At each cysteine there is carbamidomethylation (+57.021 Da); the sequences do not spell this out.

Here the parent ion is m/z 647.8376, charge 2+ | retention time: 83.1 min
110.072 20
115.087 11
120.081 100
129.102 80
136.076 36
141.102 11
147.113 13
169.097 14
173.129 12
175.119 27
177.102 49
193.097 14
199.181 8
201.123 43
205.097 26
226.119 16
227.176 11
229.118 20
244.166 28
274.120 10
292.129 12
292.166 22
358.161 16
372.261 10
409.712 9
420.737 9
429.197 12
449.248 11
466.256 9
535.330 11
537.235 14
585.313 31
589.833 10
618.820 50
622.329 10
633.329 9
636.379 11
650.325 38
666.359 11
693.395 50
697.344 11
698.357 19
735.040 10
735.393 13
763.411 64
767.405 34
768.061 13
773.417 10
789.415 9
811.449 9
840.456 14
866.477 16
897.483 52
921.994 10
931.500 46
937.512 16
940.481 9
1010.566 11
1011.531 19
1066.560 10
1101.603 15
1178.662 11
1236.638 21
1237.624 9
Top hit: DLEAVTSQLYR, confident
Formula: C56H91N15O20
Calculated mass: 1293.6565 Da
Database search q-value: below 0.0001
Source protein: Coiled-coil domain-containing protein 167 (Ccdc167, Q9D162)
Position in protein: 28-38
Organism: Mus musculus
Neutral mass: 1293.661 Da
Order taken from the database: D1-L2, S7-Y10
Annotated peaks: y1 (175.12), y5 (666.36), y6 (767.41), y7 (866.48), y8 (937.51), y9 (1066.56), b2 (229.12), b3 (358.16), b4 (429.20), a2 (201.12), imm(Y) (136.08)
Probable second peptide in the scan: LNDGHLIPALGFGTYKPK (3+), giving y1 (147.11), y2 (244.17), y3 (372.26), b6 (650.33), y6 (693.40), b7 (763.41), y8 (897.48), b9 (931.50), y9 (1010.57), b11 (1101.60), y11 (1178.66)

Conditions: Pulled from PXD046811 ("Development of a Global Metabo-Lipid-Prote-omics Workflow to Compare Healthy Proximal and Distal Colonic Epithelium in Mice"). Sampled organism(s): Mus musculus. Conditions of this sample: genotype: wild type; health: healthy. The enzyme used for digestion was trypsin. Mass spectrometer Q Exactive HF-X, fragmentation HCD.